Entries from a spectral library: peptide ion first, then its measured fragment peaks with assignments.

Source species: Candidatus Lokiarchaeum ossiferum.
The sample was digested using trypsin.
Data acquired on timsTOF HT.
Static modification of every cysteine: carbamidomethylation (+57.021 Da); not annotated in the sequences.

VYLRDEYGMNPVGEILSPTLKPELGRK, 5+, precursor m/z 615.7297
{670.398, 1.00}
{819.479, 0.88} = y15²⁺
{621.286, 0.69} = b10²⁺
{602.355, 0.59}
{633.356, 0.47}
{699.416, 0.41} = y6
{670.701, 0.40}
{545.344, 0.35}
{1127.517, 0.35} = b9
{996.467, 0.33} = b8
{447.263, 0.32}
{714.079, 0.32}
{602.374, 0.29}
{715.458, 0.29}
{950.029, 0.28}
{677.048, 0.28}
{613.872, 0.26} = y11²⁺ M+1
{827.501, 0.25} = y7
{755.937, 0.25}
{380.235, 0.25} = y10³⁺
{676.378, 0.24}
{776.399, 0.24} = b6
{569.852, 0.23} = y10²⁺
{613.863, 0.23} = y11²⁺ M+1
{669.909, 0.22} = y12²⁺
{664.343, 0.22}
{518.229, 0.22}
{613.365, 0.21} = y11²⁺
{433.254, 0.21} = internal YLR
{812.388, 0.21} = b14²⁺
{699.387, 0.21}
{622.372, 0.20}
{810.477, 0.20} = y7-NH3
{621.862, 0.19}
{602.366, 0.19} = y5
{612.775, 0.19} = b10-NH3²⁺
{820.493, 0.19}
{609.363, 0.18} = internal PVGEIL
{819.497, 0.18}
{545.333, 0.18}
{612.089, 0.17}
{569.075, 0.17}
{670.873, 0.17}
{639.743, 0.17}
{441.867, 0.17}
{319.168, 0.17}
{953.504, 0.16}
{714.066, 0.16}
{411.281, 0.16}
{819.463, 0.16}
{531.784, 0.16}
{687.322, 0.16}
{747.373, 0.16}
{1070.013, 0.16}
{521.316, 0.16} = y9²⁺
{781.771, 0.15}
{665.035, 0.15}
{564.719, 0.15}
{1062.553, 0.15}
{544.260, 0.15}
{552.273, 0.15}
{494.205, 0.15}
{685.360, 0.15}
{633.682, 0.15}
Reliability: 99%

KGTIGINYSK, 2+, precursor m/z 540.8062
{681.356, 1.00} = y6
{953.507, 0.88}
{532.296, 0.46} = precursor-NH3²⁺
{684.403, 0.45} = b7
{531.800, 0.44} = precursor-H2O²⁺
{794.442, 0.34} = y7
{459.769, 0.33}
{554.337, 0.33}
{532.790, 0.33}
{523.286, 0.31}
{895.472, 0.30}
{952.512, 0.24} = y9
{654.811, 0.23}
{548.756, 0.23}
{586.319, 0.22}
{682.377, 0.21}
{837.446, 0.21}
{748.349, 0.20}
{511.253, 0.20} = y4
{515.590, 0.20}
{551.801, 0.19}
{934.486, 0.19}
{402.738, 0.19}
{847.474, 0.18} = b8
{270.142, 0.18} = b3-NH3
{654.802, 0.18}
{439.896, 0.18}
{895.499, 0.17}
{441.752, 0.17}
{570.351, 0.17} = b6
{531.790, 0.17}
{934.502, 0.17} = b9
{667.400, 0.16}
{243.141, 0.16}
{317.153, 0.15}
{522.798, 0.15}
{755.381, 0.15}
{586.810, 0.14}
{331.113, 0.14}
{500.780, 0.14}
{684.422, 0.14}
{895.483, 0.13} = y8
{829.396, 0.13}
{243.137, 0.13}
{372.253, 0.13}
{524.781, 0.13}
{942.921, 0.13}
{839.474, 0.13}
{391.154, 0.13}
{532.003, 0.13}
{327.244, 0.13}
{656.413, 0.12} = a7
{654.308, 0.12}
{533.312, 0.12}
{644.335, 0.12}
{397.205, 0.12} = y3
{436.311, 0.12}
{934.514, 0.12}
{400.254, 0.12} = b4
{758.333, 0.12}
{691.356, 0.11}
{633.295, 0.11}
{805.474, 0.11}
{725.373, 0.11}
Reliability: 99%

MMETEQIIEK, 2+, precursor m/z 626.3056
{989.516, 1.00} = y8
{796.381, 0.80}
{860.471, 0.41} = y7
{592.314, 0.40}
{951.405, 0.25}
{909.475, 0.23}
{872.457, 0.23}
{1121.559, 0.23}
{759.425, 0.21} = y6
{918.414, 0.19}
{952.427, 0.19}
{762.403, 0.19}
{477.249, 0.18}
{909.422, 0.18}
{264.082, 0.17}
{843.402, 0.15}
{744.284, 0.15}
{240.087, 0.15}
{610.792, 0.14}
{573.290, 0.14}
{861.497, 0.14}
{359.156, 0.14} = internal TEQ
{796.762, 0.13}
{602.289, 0.13}
{607.776, 0.13}
{439.226, 0.13}
{1120.568, 0.12} = y9
{560.780, 0.12} = y9²⁺
{476.201, 0.12}
{836.355, 0.12}
{532.256, 0.12}
{617.293, 0.12} = precursor-H2O²⁺
{392.099, 0.12}
{403.244, 0.12}
{282.174, 0.12}
{389.246, 0.11} = y3
{532.276, 0.11}
{667.276, 0.11}
{526.246, 0.11}
{624.002, 0.11}
{585.282, 0.11}
{477.710, 0.11}
{595.383, 0.11}
{890.333, 0.11}
{542.766, 0.11}
{552.280, 0.11}
{327.198, 0.10}
{796.398, 0.10}
{604.829, 0.10}
{476.211, 0.10}
{604.755, 0.10}
{593.796, 0.10}
{796.355, 0.10}
{258.141, 0.10} = y2-H2O
{761.429, 0.10}
{797.963, 0.10}
{1220.706, 0.10}
{436.779, 0.10}
{727.425, 0.10}
{386.260, 0.09}
{764.425, 0.09}
{612.304, 0.09}
{644.195, 0.09}
{917.409, 0.09}
Reliability: 99%